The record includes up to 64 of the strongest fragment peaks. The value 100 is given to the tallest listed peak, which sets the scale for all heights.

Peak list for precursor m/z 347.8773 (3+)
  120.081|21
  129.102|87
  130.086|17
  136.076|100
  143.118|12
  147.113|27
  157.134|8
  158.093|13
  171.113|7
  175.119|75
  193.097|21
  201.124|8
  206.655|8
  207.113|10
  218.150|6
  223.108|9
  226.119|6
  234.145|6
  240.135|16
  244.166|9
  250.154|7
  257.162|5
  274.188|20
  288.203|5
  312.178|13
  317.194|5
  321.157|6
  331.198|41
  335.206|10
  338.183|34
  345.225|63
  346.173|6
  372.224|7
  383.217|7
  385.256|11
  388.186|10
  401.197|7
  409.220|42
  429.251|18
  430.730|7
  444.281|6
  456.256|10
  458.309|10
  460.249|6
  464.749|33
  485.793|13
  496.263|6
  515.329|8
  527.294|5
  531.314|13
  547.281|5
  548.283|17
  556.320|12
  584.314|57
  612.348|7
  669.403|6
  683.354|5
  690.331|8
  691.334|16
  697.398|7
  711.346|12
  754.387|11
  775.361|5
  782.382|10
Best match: AIRDAGLAVR [0.99]
PTMs: none
Formula: C44H80N16O13
Theoretical neutral mass: 1040.6091 Da
Intensity explained: 31%
Bonds covered: 8 of 9
From protein: Bifunctional purine biosynthesis protein ATIC (Atic, Q9CWJ9)
Protein positions: 40-49
Species: Mus musculus
Measured neutral mass: 1040.610 Da
Annotated peaks:
| m/z | ion |
|---|---|
| 157.134 | a2 |
| 158.093 | y1-NH3 |
| 175.119 | y1 |
| 257.162 | y2-NH3 |
| 274.188 | y2 |
| 345.225 | y3 |
| 429.251 | y8^2+ |
| 456.256 | b4 |
| 458.309 | y4 |
| 485.793 | y9^2+ |
| 515.329 | y5 |
| 527.294 | b5 |
| 556.320 | a6 |
| 584.314 | b6 |
| 669.403 | a7 |
| 697.398 | b7 |

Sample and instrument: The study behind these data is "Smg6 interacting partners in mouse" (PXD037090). Taxon: Mus musculus. Sample conditions: material: chromatoid body from testis; genotype: Smg6 germ-cell conditional knockout (Ngn3-Cre); extract: DDX4 immunoprecipitation (chromatoid body isolation). The sample was digested using trypsin. MS instrument: LTQ Orbitrap Elite | fragmentation: HCD.